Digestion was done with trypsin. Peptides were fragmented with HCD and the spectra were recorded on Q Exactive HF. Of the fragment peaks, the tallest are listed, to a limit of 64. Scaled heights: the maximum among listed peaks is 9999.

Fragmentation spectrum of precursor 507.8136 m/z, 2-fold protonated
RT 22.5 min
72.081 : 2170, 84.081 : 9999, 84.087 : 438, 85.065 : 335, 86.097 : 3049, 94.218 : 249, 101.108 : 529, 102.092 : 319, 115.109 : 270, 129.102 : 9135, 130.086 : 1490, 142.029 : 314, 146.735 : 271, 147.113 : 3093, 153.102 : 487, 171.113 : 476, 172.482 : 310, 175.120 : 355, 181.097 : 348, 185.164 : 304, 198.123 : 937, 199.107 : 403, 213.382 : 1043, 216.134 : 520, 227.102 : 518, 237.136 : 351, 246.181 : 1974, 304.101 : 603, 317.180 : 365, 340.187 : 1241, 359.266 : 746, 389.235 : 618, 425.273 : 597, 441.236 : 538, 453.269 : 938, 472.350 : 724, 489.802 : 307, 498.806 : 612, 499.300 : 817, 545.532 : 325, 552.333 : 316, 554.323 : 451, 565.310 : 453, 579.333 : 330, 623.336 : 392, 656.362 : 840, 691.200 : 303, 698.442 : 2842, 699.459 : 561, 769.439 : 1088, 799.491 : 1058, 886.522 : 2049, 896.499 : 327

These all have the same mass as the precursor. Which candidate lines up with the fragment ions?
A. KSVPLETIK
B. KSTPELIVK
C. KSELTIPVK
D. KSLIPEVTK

B fits best.

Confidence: 99%
Assignments:
m/z 72.081: immonium V
m/z 84.081: immonium K-17
m/z 86.097: immonium L/I
m/z 101.108: a1
m/z 129.102: y1-18
m/z 130.086: y1-17
m/z 147.113: y1
m/z 198.123: b2-18
m/z 199.107: b2-17
m/z 216.134: b2
m/z 227.102: int(PE)
m/z 246.181: y2
m/z 317.180: b3
m/z 340.187: int(PEL)
m/z 359.266: y3
m/z 441.236: int(TPEL)
m/z 453.269: int(PELI)
m/z 472.350: y4
m/z 498.806: p-18(2+)
m/z 499.300: p-17(2+)
m/z 656.362: b6
m/z 698.442: y6
m/z 769.439: b7
m/z 799.491: y7
m/z 886.522: y8